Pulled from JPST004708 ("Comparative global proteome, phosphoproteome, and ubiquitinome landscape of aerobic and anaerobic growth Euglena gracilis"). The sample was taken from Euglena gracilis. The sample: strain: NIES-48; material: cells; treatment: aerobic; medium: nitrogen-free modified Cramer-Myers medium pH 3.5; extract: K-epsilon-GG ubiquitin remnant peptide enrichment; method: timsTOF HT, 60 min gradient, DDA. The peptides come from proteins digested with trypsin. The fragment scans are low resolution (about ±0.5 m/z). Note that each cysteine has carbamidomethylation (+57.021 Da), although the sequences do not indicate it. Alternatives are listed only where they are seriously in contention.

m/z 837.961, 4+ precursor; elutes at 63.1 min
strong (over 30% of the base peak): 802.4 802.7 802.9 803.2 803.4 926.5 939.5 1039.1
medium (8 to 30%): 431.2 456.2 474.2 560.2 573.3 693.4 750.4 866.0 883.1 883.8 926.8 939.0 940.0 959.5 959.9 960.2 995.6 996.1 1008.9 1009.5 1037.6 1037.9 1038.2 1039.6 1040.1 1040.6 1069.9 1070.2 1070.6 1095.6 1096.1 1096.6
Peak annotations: 750.4 (y_13^2+) | 939.5 (y_16^2+ +FET) | 996.1 (y_17^2+ +I) | 1039.1 (y_18^2+ +S) | 693.4 (y_18^3+) | 1095.6 (y_19^2+ +L) | 926.5 (y_24^3+) | 959.5 (y_25^3+ +V) | 1037.6 (y_27^3+ +SF) | 1069.9 (y_28^3+ +P) | 474.2 (b_5) | 573.3 (b_6 +V) | 456.2 (b_5-18) | 866.0 (y_15^2+ or b_16-18^2+)
Peptide call: AAPSFVELDTQLSIFETGIKVVDLLAPYRR, probability 90%
PTMs: none | Molecular formula: C154H246N38O45 | Monoisotopic mass: 3347.8129 Da | Bonds covered: 9 of 29 | From protein: ATP synthase subunit beta, chloroplastic (atpB, P31476)